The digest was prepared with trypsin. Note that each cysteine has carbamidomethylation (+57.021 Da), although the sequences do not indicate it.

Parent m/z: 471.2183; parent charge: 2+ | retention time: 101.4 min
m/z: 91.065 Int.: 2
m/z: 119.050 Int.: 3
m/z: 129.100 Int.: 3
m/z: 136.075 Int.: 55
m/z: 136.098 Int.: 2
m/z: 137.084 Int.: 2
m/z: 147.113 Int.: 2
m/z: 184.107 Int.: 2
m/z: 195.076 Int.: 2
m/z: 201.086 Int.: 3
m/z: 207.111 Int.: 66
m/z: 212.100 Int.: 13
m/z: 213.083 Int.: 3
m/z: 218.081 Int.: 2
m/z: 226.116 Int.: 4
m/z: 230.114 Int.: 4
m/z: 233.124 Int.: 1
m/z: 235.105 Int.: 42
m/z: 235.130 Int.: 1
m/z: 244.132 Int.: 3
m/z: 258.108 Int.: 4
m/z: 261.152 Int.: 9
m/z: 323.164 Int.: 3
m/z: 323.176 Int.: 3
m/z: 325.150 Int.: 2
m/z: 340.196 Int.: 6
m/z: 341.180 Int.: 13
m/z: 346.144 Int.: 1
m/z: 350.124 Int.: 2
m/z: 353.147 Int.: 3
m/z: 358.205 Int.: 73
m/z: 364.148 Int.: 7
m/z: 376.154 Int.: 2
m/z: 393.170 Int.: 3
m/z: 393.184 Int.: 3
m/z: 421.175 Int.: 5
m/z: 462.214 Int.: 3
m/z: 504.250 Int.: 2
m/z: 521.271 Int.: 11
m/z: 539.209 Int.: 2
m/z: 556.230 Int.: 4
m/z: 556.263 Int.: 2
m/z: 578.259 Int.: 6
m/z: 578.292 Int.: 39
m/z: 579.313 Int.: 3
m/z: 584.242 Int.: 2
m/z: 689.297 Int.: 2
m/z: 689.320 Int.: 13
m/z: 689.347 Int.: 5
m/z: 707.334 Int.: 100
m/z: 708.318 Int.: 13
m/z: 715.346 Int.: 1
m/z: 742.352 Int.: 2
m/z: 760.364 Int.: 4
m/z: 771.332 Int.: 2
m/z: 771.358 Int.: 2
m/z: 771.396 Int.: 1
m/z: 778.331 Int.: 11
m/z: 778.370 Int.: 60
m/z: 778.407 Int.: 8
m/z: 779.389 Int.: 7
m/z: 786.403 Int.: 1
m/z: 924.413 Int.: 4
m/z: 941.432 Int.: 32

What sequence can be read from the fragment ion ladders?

The precursor appears at m/z 471.2183 with charge 2+; its neutral mass is 940.422 Da.

y-ion series, C-terminus onward, starting at 19.018 (water plus a proton):
y1 147.113: +128.095 = K
y2 261.152: +114.039 = N
y3 358.205: +97.053 = P
y4 521.271: +163.066 = Y
y5 578.292: +57.021 = G
y6 707.334: +129.042 = E
y7 778.370: +71.036 = A
Between the last y ion and the whole peptide (MH+): 163.06 = Y

For the b series, read from the N-terminus and start from a proton (1.007):
b2 235.105: +234.098 = a gap that could be A + Y, or F + S, or H + P
b3 364.148: +129.043 = E
b4 421.175: +57.027 = G
b5 584.242: +163.067 = Y
From the last b ion up to MH+ less water: 339.18 = a stretch of undetermined residues

The assignment is YAEGYPNK, and calculation gives its mass as 940.429 Da.

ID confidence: 99%
Ions assigned: y1-H2O (129.100) | Y immonium (136.075) | y1 (147.113) | internal-PN-CO (184.107) | internal-AE (201.086) | a2 (207.111) | internal-PN (212.100) | b2 (235.105) | y2-NH3 (244.132) | internal-AEG (258.108) | y2 (261.152) | y3-H2O (340.196) | y3-NH3 (341.180) | b3-H2O (346.144) | y3 (358.205) | b3 (364.148) | b4 (421.175) | prec-H2O²⁺ (462.214) | y4-NH3 (504.250) | y4 (521.271) | y5 (578.292) | b5 (584.242) | y6-H2O (689.320) | y6 (707.334) | y7-H2O (760.364) | y7 (778.370) | prec (941.432)